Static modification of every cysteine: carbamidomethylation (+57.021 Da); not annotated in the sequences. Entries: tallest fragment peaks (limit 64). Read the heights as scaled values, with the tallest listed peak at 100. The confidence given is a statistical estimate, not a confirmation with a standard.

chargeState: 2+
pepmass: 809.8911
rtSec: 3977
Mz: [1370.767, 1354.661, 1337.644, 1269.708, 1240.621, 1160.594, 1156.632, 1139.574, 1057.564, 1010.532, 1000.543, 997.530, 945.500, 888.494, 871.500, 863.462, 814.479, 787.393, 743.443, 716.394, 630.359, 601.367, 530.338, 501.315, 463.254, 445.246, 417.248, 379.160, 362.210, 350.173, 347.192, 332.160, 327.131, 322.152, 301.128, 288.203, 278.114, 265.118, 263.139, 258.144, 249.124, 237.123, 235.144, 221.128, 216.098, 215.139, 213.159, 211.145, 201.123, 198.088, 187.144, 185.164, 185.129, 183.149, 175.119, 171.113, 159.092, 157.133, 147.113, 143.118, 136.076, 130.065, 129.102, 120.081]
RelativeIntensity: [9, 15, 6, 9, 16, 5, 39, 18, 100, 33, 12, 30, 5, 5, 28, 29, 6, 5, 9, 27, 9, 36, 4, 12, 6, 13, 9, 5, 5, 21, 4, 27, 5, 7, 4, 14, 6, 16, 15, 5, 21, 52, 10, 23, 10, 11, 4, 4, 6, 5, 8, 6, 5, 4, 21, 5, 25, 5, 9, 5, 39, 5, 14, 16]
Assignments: 120.081: imm. F; 136.076: imm. Y; 175.119: y1; 237.123: a2; 265.118: b2; 288.203: y2; 379.160: b3; 417.248: y3; 601.367: y5; 716.394: y6; 863.462: y7; 1010.532: y8; 1139.574: y9; 1240.621: y10; 1337.644: y11-NH3; 1354.661: y11
Top hit: TYNTEFFN(+0.98)ALELR
Est. probability: 0.99
Modifications: deamidation on N8 | Formula: C74H107N17O24 | Explained intensity: 37% | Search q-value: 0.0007 | Residues whose order the peaks leave open: T1-Y2, A9-L10

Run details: Proteolytic enzyme: trypsin. The measurements used Orbitrap Exploris 480 as the mass spectrometer and HCD for fragmentation.